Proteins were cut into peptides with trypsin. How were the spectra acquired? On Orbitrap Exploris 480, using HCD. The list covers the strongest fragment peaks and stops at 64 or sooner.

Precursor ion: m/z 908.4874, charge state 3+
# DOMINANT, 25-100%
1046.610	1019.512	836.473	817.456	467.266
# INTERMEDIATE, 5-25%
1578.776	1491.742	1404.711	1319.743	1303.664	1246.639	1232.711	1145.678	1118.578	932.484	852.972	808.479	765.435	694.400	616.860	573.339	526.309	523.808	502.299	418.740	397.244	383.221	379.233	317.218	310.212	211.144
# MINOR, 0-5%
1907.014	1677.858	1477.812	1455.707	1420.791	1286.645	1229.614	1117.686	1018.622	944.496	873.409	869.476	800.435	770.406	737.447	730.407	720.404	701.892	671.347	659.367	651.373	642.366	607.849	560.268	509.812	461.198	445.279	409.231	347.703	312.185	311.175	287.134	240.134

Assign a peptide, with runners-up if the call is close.
#1 RVAAGAPAAAPIVSSTGQVSDPFAGQGIK, confident, 99%

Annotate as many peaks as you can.
211.144 (internal PI), 240.134 (internal APA), 287.134 (internal TGQ), 310.212 (internal PIV), 312.185 (b7++), 317.218 (y3), 347.703 (b8++), 383.221 (b9++), 397.244 (internal PIVS), 409.231 (y8++), 418.740 (b10++), 445.279 (y4), 467.266 (b11++), 502.299 (y5), 523.808 (b12++), 526.309 (b6), 573.339 (y6), 607.849 (b14-H2O++), 616.860 (b14++), 651.373 (b15-H2O++), 694.400 (b8), 701.892 (b16-H2O++), 720.404 (y7), 730.407 (b17-H2O++), 737.447 (a9), 765.435 (b9), 800.435 (y8-NH3), 808.479 (a10), 817.456 (y8), 836.473 (b10), 852.972 (b19++), 932.484 (y9), 944.496 (y19++), 1018.622 (a12), 1019.512 (y10), 1046.610 (b12), 1117.686 (a13), 1118.578 (y11), 1145.678 (b13), 1229.614 (y12-NH3), 1232.711 (b14), 1246.639 (y12), 1286.645 (y13-NH3), 1303.664 (y13), 1319.743 (b15), 1404.711 (y14), 1420.791 (b16), 1477.812 (b17), 1491.742 (y15), 1578.776 (y16), 1677.858 (y17), 1907.014 (b21)

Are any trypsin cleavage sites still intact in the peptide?
Yes: after R1 (1 in all).

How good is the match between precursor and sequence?
Error +0.1 ppm vs. calculated m/z 908.4874.